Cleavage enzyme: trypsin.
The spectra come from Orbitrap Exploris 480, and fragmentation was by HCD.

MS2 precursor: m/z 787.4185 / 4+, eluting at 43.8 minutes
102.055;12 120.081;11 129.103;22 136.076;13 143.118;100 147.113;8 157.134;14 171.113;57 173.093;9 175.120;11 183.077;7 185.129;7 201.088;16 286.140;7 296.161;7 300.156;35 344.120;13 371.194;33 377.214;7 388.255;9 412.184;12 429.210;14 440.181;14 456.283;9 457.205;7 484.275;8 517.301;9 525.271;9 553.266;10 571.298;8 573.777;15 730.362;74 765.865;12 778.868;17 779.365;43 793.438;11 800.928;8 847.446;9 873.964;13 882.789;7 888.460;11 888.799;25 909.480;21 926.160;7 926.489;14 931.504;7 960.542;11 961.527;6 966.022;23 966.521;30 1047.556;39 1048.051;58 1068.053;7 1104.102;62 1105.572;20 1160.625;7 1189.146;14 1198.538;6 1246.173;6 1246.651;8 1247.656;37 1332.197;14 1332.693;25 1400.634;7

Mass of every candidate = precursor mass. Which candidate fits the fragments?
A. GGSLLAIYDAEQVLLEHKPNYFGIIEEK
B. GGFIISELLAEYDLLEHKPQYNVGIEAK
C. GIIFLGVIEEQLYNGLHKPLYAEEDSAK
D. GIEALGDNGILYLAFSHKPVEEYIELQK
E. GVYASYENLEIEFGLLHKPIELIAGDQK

GIEALGDNGILYLAFSHKPVEEYIELQK (D). Matching the b and y ions to the spectrum gives 1 for A, 2 for B, 2 for C, 20 for D and 2 for E.

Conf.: very high
Labelled peaks: y1 +K = 147.113, y3 +LQ = 388.255, y4 +E = 517.301, y6 +YI = 793.438, y10 = 1247.656, y14²⁺ = 873.964, y15²⁺ +A = 909.480, y16²⁺ +L = 966.022, y17²⁺ +Y = 1047.556, y18²⁺ +L = 1104.102, y19²⁺ +I = 1160.625, y20²⁺ +G = 1189.146, y21²⁺ +N = 1246.173, y23²⁺ +GD = 1332.197, y23³⁺ = 888.460, y24³⁺ +L = 926.160, b2 +GI = 171.113, b3 +E = 300.156, b4 +A = 371.194, b5 +L = 484.275, y1-H2O = 129.103, a2 = 143.118, a5 = 456.283, AL-CO internal = 157.134, EA-CO internal = 173.093, EA-H2O internal = 183.077, AL internal = 185.129, EA internal = 201.088, LGD internal = 286.140, GDNG internal = 344.120, imm(E) = 102.055, imm(F) = 120.081, imm(Y) = 136.076, y23³⁺ M+1 = 888.799, y24³⁺ M+1 = 926.489, y16²⁺ M+1 = 966.521, y17²⁺ M+1 = 1048.051, y23²⁺ M+1 = 1332.693